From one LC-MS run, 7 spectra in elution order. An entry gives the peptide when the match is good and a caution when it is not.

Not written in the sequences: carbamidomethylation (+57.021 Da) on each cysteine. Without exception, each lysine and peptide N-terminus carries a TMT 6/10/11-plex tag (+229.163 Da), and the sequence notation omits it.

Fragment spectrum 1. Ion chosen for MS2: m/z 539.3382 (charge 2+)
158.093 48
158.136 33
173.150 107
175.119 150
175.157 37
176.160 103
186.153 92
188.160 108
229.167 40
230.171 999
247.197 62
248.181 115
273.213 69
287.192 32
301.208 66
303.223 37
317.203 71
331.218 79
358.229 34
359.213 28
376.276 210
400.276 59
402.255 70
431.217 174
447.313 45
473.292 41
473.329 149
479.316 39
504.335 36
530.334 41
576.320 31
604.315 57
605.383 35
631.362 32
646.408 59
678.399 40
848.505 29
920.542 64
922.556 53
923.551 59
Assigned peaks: 376.276 y1; 447.313 y2; 504.335 y3; 605.383 y4; 331.218 b1; 402.255 b2; 473.292 b3; 631.362 b5; 303.223 a1; 530.334 p-H2O++; 230.171 cleaved tag
Sequence: TAATGAK (confidence 85%) or anything else (confidence 15%)

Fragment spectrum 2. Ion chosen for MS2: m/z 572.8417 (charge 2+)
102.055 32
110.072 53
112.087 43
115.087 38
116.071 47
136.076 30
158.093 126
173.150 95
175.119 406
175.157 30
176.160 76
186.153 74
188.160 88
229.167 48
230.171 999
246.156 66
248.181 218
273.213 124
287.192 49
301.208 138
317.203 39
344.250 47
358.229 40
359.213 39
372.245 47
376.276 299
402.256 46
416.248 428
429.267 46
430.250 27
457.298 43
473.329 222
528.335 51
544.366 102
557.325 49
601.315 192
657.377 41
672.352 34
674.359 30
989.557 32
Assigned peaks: 376.276 y1; 473.329 y2; 544.366 y3; 301.208 b1; 372.245 b2; 429.267 b3; 601.315 b5; 672.352 b6; 273.213 a1; 344.250 a2; 230.171 cleaved tag
Sequence: AAGGDAPK (confidence 85%) or anything else (confidence 15%)

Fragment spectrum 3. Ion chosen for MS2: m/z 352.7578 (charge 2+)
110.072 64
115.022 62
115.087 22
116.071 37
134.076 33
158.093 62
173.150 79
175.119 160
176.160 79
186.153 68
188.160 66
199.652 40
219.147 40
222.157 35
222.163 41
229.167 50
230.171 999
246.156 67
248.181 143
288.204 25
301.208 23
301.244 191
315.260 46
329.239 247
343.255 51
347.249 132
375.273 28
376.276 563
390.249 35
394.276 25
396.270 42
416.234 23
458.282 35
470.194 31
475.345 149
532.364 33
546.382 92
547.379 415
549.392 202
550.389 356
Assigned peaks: none
Sequence: no confident match

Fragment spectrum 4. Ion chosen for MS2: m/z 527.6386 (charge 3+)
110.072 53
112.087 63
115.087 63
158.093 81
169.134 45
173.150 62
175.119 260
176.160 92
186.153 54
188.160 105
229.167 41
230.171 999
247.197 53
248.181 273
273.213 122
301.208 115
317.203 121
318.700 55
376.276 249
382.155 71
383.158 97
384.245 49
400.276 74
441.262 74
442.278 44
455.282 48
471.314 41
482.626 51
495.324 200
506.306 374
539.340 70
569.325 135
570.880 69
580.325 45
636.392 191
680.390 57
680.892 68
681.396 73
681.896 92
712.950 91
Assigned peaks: 376.276 y1; 539.340 y2; 636.392 y3; 318.700 y3++; 301.208 b1; 384.245 b2-CH4SO; 455.282 b3-CH4SO; 569.325 b4-CH4SO; 273.213 a1; 506.306 p-CH4SO+++; 112.087 imm R-NH3; 230.171 cleaved tag
Sequence: AM[Oxidation]ANVGRPYK (confidence 45%) or anything else (confidence 55%)

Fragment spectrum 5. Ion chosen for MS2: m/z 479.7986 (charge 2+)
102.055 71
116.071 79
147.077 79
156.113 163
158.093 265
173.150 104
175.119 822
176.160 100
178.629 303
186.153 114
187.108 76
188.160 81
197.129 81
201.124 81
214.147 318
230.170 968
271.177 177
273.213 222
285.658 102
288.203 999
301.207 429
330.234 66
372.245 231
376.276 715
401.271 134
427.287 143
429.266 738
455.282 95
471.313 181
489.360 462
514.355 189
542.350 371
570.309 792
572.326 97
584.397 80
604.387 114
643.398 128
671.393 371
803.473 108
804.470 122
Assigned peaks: 175.119 y1; 288.203 y2; 301.207 b1; 372.245 b2; 542.350 b4; 671.393 b5; 158.093 y1-NH3; 271.177 y2-NH3; 273.213 a1; 514.355 a4; 643.398 a5; 102.055 imm E; 230.170 cleaved tag
Sequence: AAAVEIR (confidence 70%) or anything else (confidence 30%)

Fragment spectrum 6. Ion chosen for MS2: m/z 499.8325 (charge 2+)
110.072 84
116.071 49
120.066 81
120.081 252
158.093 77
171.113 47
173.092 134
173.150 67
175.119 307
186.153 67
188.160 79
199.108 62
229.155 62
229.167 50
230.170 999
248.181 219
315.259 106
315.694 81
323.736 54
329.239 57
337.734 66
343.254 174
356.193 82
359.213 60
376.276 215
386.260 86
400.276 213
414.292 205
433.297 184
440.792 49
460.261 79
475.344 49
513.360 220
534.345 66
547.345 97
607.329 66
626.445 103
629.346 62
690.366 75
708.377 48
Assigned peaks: 175.119 y1; 343.254 b1; 414.292 b2; 513.360 b3; 626.445 b4; 158.093 y1-NH3; 356.193 y3-NH3; 315.259 a1; 230.170 cleaved tag
Sequence: LAVLPTR (confidence 70%) or anything else (confidence 30%)

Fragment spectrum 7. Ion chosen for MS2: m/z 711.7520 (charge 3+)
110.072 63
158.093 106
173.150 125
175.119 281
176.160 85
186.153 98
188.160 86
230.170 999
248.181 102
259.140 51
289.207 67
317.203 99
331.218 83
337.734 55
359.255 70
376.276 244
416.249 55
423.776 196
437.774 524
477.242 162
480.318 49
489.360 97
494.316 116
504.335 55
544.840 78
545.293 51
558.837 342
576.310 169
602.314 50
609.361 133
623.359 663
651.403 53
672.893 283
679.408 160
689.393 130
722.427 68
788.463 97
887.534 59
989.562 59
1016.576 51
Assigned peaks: none
Sequence: none found

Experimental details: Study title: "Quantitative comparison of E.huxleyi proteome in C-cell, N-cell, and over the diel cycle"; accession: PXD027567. The sample comes from Emiliania huxleyi. For digestion, trypsin was used. The instrument in this experiment was Q Exactive HF; ions were fragmented by HCD.